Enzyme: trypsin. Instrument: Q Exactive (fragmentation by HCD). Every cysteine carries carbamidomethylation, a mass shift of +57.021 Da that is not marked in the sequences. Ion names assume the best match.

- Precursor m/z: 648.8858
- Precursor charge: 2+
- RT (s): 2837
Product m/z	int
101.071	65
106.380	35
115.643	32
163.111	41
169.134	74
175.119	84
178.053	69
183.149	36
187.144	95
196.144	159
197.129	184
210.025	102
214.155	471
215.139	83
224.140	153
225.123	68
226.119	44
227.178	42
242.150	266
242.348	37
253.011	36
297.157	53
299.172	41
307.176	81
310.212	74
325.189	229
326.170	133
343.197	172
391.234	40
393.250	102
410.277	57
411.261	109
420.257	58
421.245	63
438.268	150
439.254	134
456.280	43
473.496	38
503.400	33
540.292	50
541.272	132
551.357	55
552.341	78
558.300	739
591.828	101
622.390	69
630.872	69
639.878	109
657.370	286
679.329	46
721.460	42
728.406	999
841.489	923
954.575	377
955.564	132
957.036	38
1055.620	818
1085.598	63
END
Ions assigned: {"175.119": "y1 +R", "558.300": "y5", "657.370": "y6 +V", "728.406": "y7 +A", "841.489": "y8 +I", "421.245": "y8 2+", "954.575": "y9 +I", "1055.620": "y10 +T", "242.150": "b2 +QL", "343.197": "b3 +T", "456.280": "b4 +I", "540.292": "y5-H2O", "541.272": "y5-NH3", "224.140": "b2-H2O", "225.123": "b2-NH3", "325.189": "b3-H2O", "326.170": "b3-NH3", "438.268": "b4-H2O", "439.254": "b4-NH3", "551.357": "b5-H2O", "552.341": "b5-NH3", "622.390": "b6-H2O", "721.460": "b7-H2O", "101.071": "a1", "214.155": "a2", "639.878": "precursor-H2O 2+", "169.134": "int(VP-CO)", "187.144": "int(LT-CO)", "197.129": "int(VP)", "215.139": "int(LT)", "226.119": "int(PQ)", "227.178": "int(II)", "297.157": "int(PQA)"}
Plausible peptides: {"QLTIIAVPQASR": 0.99}
Elemental formula: C57H101N17O17 | Calculated monoisotopic mass: 1295.7561 Da | Precursor error: +0.7 ppm | Intensity explained: 82% | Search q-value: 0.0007 | Specificity: one end was not made by the enzyme | Order taken from the database: Q1-L2, P8-S11